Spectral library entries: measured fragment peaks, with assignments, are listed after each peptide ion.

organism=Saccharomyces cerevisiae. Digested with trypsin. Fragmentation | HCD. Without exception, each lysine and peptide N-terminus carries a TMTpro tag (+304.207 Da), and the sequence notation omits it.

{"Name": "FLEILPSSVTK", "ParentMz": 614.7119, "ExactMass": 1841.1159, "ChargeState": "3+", "mz": [110.071,110.773,116.070,118.497,120.081,120.590,122.863,123.823,135.739,136.075,136.079,136.433,139.050,151.357,155.081,157.097,159.112,162.049,167.081,171.082,174.152,175.119,178.395,178.526,179.798,181.973,183.148,185.092,192.039,201.123,229.468,230.113,230.170,232.410,233.180,236.102,254.113,272.123,305.214,319.870,321.656,323.224,325.187,343.198,348.256,353.181,360.732,371.192,371.651,388.286,392.246,396.735,404.217,404.252,404.282,408.372,415.030,418.298,420.240,432.253,443.773,451.320,452.283,461.780,463.281,475.319,513.767,552.367,555.308,564.404,565.365,602.379,622.357,651.435,666.414,675.437,685.018,694.409,702.374,720.456,738.467,749.412,779.499,788.515,792.458,807.493,820.894,825.499,835.483,892.581,904.536,920.576,922.552,1201.469,1638.738], "y": [23,13,18,14,118,15,14,14,14,101,24,13,16,13,21,61,19,18,41,16,16,34,648,16,17,17,19,87,19,38,19,42,63,19,44,94,196,43,125,21,21,26,49,38,22,41,34,25,23,31,20,34,22,29,27,20,21,54,41,27,25,413,118,118,27,46,43,534,31,64,125,26,34,102,45,32,25,999,34,27,108,33,77,34,25,688,28,145,24,28,25,437,278,27,22], "ann": ["","","","","immonium F","","","","","","","","","","","internal-PS-CO","","","internal-PS-H2O","","","","","","","","","internal-PS","","internal-VT","","","","","","","internal-PSS-H2O","internal-PSS","cleaved tag","","","","","","","","y4-H2O^2","internal-PSSV","","","","","","y5-H2O^2","","","","","","","","y1","b1","y6^2","","","","y2","","","b2","","","y3","a3","","","b3","","y4-H2O","y4","","a4","","","b4","","y5","","a5","y6-H2O","b5","y6","",""]}
Confidence: 99%

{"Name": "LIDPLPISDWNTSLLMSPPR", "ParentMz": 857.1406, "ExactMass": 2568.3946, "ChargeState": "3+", "mz": [120.081,136.076,159.092,175.119,178.397,183.149,185.092,201.123,211.144,216.097,230.170,233.180,255.145,272.171,298.176,305.214,352.198,369.224,372.235,376.251,390.304,392.246,395.192,413.203,418.298,439.230,451.321,456.256,477.303,480.297,487.322,505.332,531.383,536.341,565.366,587.297,593.385,604.364,604.399,646.410,668.359,670.373,678.452,700.380,712.916,713.324,735.433,743.462,776.950,790.944,813.465,814.369,828.552,835.462,838.775,848.475,848.546,900.495,983.532,1001.544,1066.681,1071.672,1097.574,1109.702,1110.606,1110.705,1115.586,1207.636,1208.770,1209.775,1239.645,1268.741,1284.644,1301.667,1302.669,1322.858,1338.711,1409.885,1416.692,1417.696,1481.795,1481.928,1484.795,1484.935,1486.709,1503.726,1504.730,1551.826,1551.965,1552.821,1552.962,1553.817,1555.827,1556.828,1556.974,1558.980,1616.810,1696.845,1713.855,1714.863], "y": [46,38,258,156,529,280,40,51,115,44,91,40,52,52,115,153,132,444,122,61,117,57,59,165,297,52,87,273,63,37,35,161,253,41,41,128,35,45,273,999,51,63,43,179,34,34,37,227,37,95,107,35,206,34,34,40,46,173,34,168,80,34,58,249,62,533,329,42,37,77,64,142,38,152,189,108,40,51,89,100,34,43,80,66,52,243,286,64,122,243,269,383,158,227,201,338,59,44,122,197], "ann": ["","","immonium W","y1","","internal-PL-CO","internal-SP","internal-IS","internal-PL","internal-NT","","","y2-NH3","y2","internal-PIS","cleaved tag","y3-NH3","y3","","","a1","","","internal-PISD","b1","y4-NH3","","y4","","","","","b2","","","y5","","","","b3","","","","y6","","internal-PISDWN","","b4","","","y7","","","","","","","y8","y9-H2O","y9","b7","","y10-H2O","","","","y10","","","","","b9","y11-NH3","y11","y11 M+1","","","","y12","y12 M+1","","","","","y13-NH3","y13","y13 M+1","b11-NH3","","","","","","","","","y14","y15-NH3","y15","y15 M+1"]}
Confidence: 99%